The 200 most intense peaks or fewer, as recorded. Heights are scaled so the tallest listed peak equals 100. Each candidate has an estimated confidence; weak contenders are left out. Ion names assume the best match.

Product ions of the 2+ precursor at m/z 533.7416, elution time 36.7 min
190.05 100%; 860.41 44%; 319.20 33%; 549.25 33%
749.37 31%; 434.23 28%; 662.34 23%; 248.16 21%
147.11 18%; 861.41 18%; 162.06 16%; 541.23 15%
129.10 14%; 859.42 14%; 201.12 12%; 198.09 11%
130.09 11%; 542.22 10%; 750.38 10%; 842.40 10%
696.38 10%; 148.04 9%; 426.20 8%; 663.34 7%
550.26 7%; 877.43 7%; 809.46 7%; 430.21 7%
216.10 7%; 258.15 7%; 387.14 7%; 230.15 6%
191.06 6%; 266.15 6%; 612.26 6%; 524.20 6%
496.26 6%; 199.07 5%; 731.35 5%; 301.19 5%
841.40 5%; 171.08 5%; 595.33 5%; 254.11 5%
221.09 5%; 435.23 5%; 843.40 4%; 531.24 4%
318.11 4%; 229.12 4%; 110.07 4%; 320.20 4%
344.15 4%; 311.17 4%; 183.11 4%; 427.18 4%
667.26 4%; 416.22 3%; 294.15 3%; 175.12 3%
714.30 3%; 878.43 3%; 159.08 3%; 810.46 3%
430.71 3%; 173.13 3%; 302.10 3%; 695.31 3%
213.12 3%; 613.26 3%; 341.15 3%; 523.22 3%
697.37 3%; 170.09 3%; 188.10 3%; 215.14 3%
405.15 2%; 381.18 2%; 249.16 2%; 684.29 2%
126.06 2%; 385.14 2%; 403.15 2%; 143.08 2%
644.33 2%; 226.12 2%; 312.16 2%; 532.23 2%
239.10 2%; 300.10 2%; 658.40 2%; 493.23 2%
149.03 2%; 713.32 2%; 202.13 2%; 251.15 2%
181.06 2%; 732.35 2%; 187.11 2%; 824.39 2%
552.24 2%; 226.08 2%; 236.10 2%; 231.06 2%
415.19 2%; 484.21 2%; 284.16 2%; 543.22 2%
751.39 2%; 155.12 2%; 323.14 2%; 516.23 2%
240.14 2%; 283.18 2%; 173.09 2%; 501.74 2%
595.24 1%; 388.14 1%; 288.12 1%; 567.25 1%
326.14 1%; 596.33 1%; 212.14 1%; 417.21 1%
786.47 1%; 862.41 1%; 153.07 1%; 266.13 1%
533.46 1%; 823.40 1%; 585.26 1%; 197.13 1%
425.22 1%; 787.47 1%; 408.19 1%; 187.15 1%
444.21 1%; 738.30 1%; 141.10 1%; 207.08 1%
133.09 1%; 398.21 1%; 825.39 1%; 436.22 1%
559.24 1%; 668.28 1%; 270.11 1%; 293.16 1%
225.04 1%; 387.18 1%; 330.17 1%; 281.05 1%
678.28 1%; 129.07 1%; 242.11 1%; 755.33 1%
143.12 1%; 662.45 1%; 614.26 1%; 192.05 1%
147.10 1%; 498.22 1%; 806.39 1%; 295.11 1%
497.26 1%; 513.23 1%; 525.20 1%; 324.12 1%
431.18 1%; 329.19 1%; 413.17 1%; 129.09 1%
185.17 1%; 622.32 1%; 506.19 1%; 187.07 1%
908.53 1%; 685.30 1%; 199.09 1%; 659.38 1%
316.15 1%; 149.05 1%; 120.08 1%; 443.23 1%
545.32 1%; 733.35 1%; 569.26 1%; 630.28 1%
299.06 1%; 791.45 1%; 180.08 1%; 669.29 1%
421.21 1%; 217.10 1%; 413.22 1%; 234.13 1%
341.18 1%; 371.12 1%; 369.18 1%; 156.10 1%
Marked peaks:
y1 +K	147.11
y2 +T	248.16
y3 +A	319.20
y4 +D	434.23
y5 +D	549.25
y6 +L	662.34
y7 +S	749.37
y8 +Q	877.43
b1 +(+42.01)-M(+15.99)	190.05
b2 +Q	318.11
b3 +S	405.15
y1-H2O	129.10
y1-NH3	130.09
y2-H2O	230.15
y3-H2O	301.19
y4-H2O	416.22
y5-H2O	531.24
y5-H2O++	266.13
y6-H2O	644.33
y8-H2O	859.42
y8-NH3	860.41
y8-H2O++	430.21
b2-CH4SO	254.11
b2-H2O	300.10
b3-CH4SO	341.15
b3-H2O	387.14
b5-CH4SO	569.26
b6-CH4SO	684.29
b7-CH4SO	755.33
a1	162.06
precursor-CH4SO++	501.74
internal DA-CO	159.08
internal AT	173.09
internal SL-CO	173.13
internal SL-H2O	183.11
internal DA	187.07
internal QS-CO	188.10
internal QS-H2O	198.09
internal SL	201.12
internal QS	216.10
internal LD	229.12
internal DD	231.06
internal DAT-H2O	270.11
internal DAT	288.12
internal DDA	302.10
internal QSL-H2O	311.17
internal SLD	316.15
internal QSL	329.19
internal LDD	344.15
internal DDAT	403.15
internal LDDA	415.19
internal SLDD	431.18
internal QSLD	444.21
b1 M+1	191.06
internal QS-H2O M+1	199.09
internal SL M+1	202.13
internal QS M+1	217.10
y2 M+1	249.16
y3 M+1	320.20
y8-H2O++ M+1	430.71
y4 M+1	435.23
y5 M+1	550.26
y6 M+1	663.34
y7 M+1	750.38
y7 M+2	751.39
y8-NH3 M+1	861.41
y8-NH3 M+2	862.41
y8 M+1	878.43
Possible identities:
1. (+42.01)-M(+15.99)QSLDDATK (very strong, 99%)
Modified residues: acetylation on the N-terminus and oxidation on M1; Chemical formula: C42H71N11O19S; Share of listed intensity explained: 67%; Backbone bonds with an ion: 8 of 8; From protein: Spindle assembly abnormal protein 6 homolog (SASS6, Q6UVJ0); Location: 168-176; Protein's organism: Homo sapiens; Residues the ladder does not order: none

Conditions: Organism(s): Homo sapiens. Fragmentation | HCD.